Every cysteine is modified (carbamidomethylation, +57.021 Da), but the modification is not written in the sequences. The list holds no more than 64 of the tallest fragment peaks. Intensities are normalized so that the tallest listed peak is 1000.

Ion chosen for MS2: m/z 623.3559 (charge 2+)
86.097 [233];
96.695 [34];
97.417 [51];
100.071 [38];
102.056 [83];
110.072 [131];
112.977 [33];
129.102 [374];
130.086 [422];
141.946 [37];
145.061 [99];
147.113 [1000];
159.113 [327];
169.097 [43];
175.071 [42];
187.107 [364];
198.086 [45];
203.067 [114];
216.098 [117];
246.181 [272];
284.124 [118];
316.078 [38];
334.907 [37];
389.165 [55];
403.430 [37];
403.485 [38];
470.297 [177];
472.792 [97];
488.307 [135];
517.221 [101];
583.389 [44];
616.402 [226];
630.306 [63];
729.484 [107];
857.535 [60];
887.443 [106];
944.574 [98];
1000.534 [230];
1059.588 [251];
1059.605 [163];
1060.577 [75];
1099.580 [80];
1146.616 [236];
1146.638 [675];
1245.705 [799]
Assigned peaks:
ion	m/z
Imm-L/I	86.10
Imm-E	102.06
y1-H2O	129.10
y1-NH3	130.09
y1	147.11
a2	159.11
b2-H2O	169.10
int SD-CO	175.07
b2	187.11
int SQ-H2O	198.09
int SD	203.07
int SQ	216.10
y2	246.18
b3-H2O	284.12
b4	389.17
y4-H2O	470.30
y8(2+)	472.79
y4	488.31
b5	517.22
y5	616.40
b6	630.31
y6	729.48
y7	857.54
b8	887.44
y8	944.57
b9	1000.53
y9	1059.61
b10	1099.58
y10	1146.64
precursor	1245.71
Likeliest peptide: VSDSQIKELVK
Est. probability: 99%
Modifications: none; Theoretical neutral mass: 1244.6976 Da; Error: -0.3 ppm; Cleavages seen: 10 of 10; Source protein: Large ribosomal subunit protein uL1 (rpl1p, A0A060HL59); Residues: 13-23; Precursor neutral mass: 1244.697 Da

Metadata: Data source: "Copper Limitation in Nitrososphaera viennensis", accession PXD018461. The analysed material came from Nitrososphaera viennensis EN76. Recorded for this sample: strain: EN76; material: cells; treatment: copper limitation (TETA chelator); time: 13 days; extract: TRIzol protein extract. The sample was digested using trypsin. The data come from Q Exactive Plus. Fragment m/z values are singly charged equivalents where a charge could be assigned, and as recorded otherwise.